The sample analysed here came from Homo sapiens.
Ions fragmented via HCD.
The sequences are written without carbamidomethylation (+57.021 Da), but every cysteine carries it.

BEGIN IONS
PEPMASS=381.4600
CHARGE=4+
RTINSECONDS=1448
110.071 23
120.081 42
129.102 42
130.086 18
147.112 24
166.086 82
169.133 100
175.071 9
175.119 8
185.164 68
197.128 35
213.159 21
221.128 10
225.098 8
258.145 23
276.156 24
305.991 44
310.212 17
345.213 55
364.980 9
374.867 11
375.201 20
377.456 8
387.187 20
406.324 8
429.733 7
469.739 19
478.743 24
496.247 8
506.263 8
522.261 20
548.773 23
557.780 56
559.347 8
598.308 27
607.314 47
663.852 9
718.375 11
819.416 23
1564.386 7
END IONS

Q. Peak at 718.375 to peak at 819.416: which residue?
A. The gap amounts to 101.041; the matching residue is threonine (T) at residue mass 101.048.

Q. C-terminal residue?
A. Residue: lysine (K).

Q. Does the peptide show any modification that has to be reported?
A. Negative.

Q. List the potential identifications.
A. PVIVASHTANKEEK [high]

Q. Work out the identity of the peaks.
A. [(169.133, "a2"), (185.164, "int VI-CO"), (557.780, "y10^2"), (607.314, "y11^2"), (129.102, "y1-H2O"), (197.128, "b2"), (598.308, "y11-H2O^2"), (276.156, "y2"), (147.112, "y1"), (478.743, "y8^2"), (110.071, "H immonium"), (819.416, "y7"), (258.145, "y2-H2O"), (548.773, "y10-H2O^2"), (213.159, "int VI"), (387.187, "y3-H2O"), (522.261, "y9^2"), (469.739, "y8-H2O^2"), (130.086, "y1-NH3"), (310.212, "b3"), (718.375, "y6"), (663.852, "y12^2"), (225.098, "int SH")]

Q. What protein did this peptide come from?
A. Coatomer subunit beta' (COPB2, P35606), residues 862 to 875.